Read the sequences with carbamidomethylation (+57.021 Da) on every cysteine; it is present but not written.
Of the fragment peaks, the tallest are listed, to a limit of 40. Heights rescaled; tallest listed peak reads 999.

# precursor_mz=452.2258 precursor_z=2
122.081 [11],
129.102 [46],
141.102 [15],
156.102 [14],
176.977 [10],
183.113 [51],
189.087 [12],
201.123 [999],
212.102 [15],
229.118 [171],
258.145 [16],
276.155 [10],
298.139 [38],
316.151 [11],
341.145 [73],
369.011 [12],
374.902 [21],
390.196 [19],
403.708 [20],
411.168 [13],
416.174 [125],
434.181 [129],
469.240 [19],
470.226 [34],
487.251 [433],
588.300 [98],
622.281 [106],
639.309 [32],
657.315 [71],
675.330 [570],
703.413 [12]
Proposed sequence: DLSTPNEK
Est. probability: 99%
Close rivals: none found
Chemical formula: C37H62N10O16 | Calculated mass: 902.4345 Da | Mass error: +2.8 ppm | Species: Homo sapiens | Order not fixed by the main ion series: D1-L2, E7-K8
Assigned peaks: 129.102 = y_1-H2O; 189.087 = internal ST; 201.123 = a_2; 212.102 = internal PN; 229.118 = b_2; 258.145 = y_2-H2O; 276.155 = y_2; 298.139 = b_3-H2O; 316.151 = b_3; 341.145 = internal PNE; 390.196 = y_3; 469.240 = y_4-H2O; 470.226 = y_4-NH3; 487.251 = y_4; 588.300 = y_5; 657.315 = y_6-H2O; 675.330 = y_6

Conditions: The biological source of the sample is Homo sapiens. Acquired with HCD fragmentation.